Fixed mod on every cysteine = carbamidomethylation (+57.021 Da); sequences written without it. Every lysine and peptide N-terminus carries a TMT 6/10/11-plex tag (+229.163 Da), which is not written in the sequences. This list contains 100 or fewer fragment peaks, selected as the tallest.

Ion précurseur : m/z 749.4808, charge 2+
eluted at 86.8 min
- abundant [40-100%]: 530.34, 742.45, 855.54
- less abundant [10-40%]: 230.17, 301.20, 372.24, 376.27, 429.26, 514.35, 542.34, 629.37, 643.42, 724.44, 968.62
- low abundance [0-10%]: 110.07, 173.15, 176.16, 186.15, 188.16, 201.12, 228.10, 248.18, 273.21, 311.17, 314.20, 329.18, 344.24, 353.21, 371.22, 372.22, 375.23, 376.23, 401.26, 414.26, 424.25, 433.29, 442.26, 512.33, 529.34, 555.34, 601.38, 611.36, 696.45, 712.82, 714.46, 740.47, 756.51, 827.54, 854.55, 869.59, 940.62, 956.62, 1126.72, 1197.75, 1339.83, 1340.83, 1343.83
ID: AAGISLLIPGK
How sure: 99%
PTMs: only the fixed ones; Chemical formula: C64[13C]8H126N14[15N]2O17; Intensity explained: 93%; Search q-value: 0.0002; From protein: Rap1 GTPase-activating protein (Rap1gap, A2ALS7); Protein's organism: Mus musculus; Observed mass: 1496.947 Da
Interpreted peaks:
- y1, 376.27
- y2, 433.29
- y3, 530.34
- y4, 643.42
- y5, 756.51
- y6, 869.59
- y7, 956.62
- y9, 1126.72
- y10, 1197.75
- b1, 301.20
- b2, 372.24
- b3, 429.26
- b4, 542.34
- b5, 629.37
- b6, 742.45
- b7, 855.54
- b8, 968.62
- y3-18, 512.33
- b5-18, 611.36
- b6-18, 724.44
- a1, 273.21
- a2, 344.24
- a3, 401.26
- a4, 514.35
- a5, 601.38
- a6, 714.46
- a7, 827.54
- a8, 940.62
- precursor-18^2, 740.47
- internal IS, 201.12
- internal ISL, 314.20
- internal AGIS, 329.18
- internal GISL, 371.22
- cleaved tag, 230.17

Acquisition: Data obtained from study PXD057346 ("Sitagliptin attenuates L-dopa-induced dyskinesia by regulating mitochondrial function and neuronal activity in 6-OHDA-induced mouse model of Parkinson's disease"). Sample organism: Mus musculus. Experimental condition: run type: fraction series; material: striatum; mixed conditions: vehicle + L-dopa and sitagliptin + L-dopa; fraction: fraction 09. Digested with trypsin. Measured on Orbitrap Exploris 240 (HCD).